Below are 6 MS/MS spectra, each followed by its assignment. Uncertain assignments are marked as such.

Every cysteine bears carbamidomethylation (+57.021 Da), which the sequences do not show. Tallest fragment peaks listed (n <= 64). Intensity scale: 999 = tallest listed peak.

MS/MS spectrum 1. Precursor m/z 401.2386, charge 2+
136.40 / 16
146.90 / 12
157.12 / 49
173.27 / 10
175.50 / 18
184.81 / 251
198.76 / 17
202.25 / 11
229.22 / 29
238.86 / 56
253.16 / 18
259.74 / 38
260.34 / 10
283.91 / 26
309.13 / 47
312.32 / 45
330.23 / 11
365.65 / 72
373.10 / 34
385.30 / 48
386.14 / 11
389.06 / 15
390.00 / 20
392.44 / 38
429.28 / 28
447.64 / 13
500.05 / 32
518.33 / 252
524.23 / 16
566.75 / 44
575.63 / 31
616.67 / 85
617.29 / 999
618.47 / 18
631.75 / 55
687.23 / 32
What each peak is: 518.33 y4; 617.29 y5 +V; 309.13 y5++; 365.65 y6++ +L; 184.81 b2 +AL; 283.91 b3 +V; 500.05 y4-H2O; 618.47 y5 iso1
Proposed sequence: ALVEELK
Confidence: 95%
Modifications: none; Theoretical neutral mass: 800.4644 Da; Precursor error: -2.1 ppm; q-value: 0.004; Precursor neutral mass: 800.463 Da

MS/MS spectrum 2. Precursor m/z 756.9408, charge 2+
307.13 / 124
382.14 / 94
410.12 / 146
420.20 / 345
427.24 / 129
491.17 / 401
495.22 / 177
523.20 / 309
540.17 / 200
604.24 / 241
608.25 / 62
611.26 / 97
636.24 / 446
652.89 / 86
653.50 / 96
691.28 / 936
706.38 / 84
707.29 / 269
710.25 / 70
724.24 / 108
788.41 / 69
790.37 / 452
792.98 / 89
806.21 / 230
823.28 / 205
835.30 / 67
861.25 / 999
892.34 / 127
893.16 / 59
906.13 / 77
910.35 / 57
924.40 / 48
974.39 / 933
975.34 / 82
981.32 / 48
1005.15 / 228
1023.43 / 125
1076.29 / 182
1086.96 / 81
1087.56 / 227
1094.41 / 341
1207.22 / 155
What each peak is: no assignments
Proposed sequence: unknown
Precursor neutral mass: 1511.867 Da

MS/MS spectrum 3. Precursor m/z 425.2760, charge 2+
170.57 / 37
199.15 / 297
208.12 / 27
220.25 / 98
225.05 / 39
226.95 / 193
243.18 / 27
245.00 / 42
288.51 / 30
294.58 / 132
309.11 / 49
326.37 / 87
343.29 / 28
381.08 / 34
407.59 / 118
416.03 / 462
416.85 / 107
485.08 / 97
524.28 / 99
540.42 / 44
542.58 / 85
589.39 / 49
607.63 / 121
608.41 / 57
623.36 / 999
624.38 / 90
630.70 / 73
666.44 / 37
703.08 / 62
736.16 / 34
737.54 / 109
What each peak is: 524.28 y4; 623.36 y5 +V; 226.95 b2 +II; 326.37 b3 +V; 540.42 b5 +TL; 199.15 a2; 416.03 parent-H2O++; 624.38 y5 iso1
Proposed sequence: IIVTLYK
Confidence: 80%
Alternative assignments: other - 20%
Precursor neutral mass: 848.537 Da

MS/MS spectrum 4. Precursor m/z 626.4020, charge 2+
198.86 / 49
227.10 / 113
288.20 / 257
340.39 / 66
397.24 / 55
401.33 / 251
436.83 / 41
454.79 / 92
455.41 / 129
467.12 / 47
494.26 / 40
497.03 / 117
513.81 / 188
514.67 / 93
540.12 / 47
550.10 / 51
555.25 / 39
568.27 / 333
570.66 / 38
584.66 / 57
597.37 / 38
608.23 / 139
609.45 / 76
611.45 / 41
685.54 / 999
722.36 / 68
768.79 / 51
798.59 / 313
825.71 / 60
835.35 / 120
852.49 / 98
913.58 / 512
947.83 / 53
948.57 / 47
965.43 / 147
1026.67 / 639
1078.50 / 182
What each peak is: no assignments
Proposed sequence: none found
Precursor neutral mass: 1250.789 Da

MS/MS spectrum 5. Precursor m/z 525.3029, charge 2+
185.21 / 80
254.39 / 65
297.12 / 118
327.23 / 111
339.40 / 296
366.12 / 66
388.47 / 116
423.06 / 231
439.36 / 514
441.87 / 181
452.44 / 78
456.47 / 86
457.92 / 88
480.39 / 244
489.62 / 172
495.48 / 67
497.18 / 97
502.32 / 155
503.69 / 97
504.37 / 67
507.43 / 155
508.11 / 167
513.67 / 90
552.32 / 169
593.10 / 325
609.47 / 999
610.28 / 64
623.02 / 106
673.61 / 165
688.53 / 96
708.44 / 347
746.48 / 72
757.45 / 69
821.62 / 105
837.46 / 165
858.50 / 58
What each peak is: 439.36 y3 +YTR; 552.32 y4 +L; 609.47 y5 +G; 708.44 y6 +V; 821.62 y7 +L; 480.39 b5-H2O; 757.45 b7-NH3; 858.50 b8-NH3; 746.48 a7; 610.28 y5 iso1
Proposed sequence: EVLVGLYTR
Confidence: 98%
Modifications: none; Theoretical neutral mass: 1048.5917 Da; Precursor error: -0.4 ppm; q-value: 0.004; Precursor neutral mass: 1048.591 Da

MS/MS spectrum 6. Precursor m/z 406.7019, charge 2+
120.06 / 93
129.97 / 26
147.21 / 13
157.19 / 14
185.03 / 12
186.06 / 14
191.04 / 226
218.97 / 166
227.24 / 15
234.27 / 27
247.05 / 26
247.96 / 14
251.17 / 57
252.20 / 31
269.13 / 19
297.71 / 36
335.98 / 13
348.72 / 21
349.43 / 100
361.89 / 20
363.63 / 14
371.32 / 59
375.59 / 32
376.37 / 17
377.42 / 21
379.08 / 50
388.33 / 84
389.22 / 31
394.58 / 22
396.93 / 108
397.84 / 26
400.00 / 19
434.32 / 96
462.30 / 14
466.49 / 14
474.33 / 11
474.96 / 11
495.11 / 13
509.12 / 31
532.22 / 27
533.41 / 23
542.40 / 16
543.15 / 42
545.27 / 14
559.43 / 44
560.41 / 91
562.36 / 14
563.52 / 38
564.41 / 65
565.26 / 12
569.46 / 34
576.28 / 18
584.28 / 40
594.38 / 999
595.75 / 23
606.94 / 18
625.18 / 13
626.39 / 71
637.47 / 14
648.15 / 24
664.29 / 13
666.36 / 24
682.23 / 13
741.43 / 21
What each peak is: 434.32 y4; 594.38 y5 +C; 297.71 y5++; 741.43 y6 +F; 371.32 y6++; 218.97 b2 +AF; 379.08 b3 +C; 666.36 b6 +SSL; 648.15 b6-H2O; 191.04 a2; 120.06 F immonium
Proposed sequence: AFCSSLK
Confidence: 70%
Alternative assignments: other - 30%
Precursor neutral mass: 811.389 Da

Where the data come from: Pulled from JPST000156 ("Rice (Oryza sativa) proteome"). The sample was sourced from Oryza sativa. The protein sample was treated with trypsin for digestion. MS used: LTQ Orbitrap. MS2 resolution: low (0.5 m/z tolerance).